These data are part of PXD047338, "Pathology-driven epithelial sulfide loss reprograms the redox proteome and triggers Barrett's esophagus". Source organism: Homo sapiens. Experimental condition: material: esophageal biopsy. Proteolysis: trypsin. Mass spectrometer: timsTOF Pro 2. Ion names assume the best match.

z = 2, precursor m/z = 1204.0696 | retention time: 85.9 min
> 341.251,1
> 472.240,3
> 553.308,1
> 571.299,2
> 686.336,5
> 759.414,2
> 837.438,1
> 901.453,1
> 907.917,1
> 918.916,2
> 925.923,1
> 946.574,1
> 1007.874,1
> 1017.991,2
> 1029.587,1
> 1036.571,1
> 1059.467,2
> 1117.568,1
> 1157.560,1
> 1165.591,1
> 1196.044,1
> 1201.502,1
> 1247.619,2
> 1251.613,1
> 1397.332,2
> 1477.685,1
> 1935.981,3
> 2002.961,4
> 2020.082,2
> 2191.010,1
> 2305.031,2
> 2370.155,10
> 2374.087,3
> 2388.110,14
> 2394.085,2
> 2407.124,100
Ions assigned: y7 = 759.414, y11 = 1247.619, y16²⁺ = 918.916, y18²⁺ +VV = 1017.991, b5 = 472.240, b6 +V = 571.299, b7 +D = 686.336, b10 +PEM(+15.99) = 1059.467, y13-H2O = 1477.685, b6-H2O = 553.308
Ranking:
#1 AAETVVDPEM(+15.99)TPYLDIANQTGR 90%
Modified residues: oxidation on M10; Monoisotopic mass: 2406.1373 Da; Share of listed intensity explained: 12%; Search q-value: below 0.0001; From protein: NEDD8 ultimate buster 1 (NUB1, Q9Y5A7); Protein's organism: Homo sapiens; Measured neutral mass: 2406.125 Da; Stretches of unproven order: A1-T4, P8-M10, P12-D15, I16-R22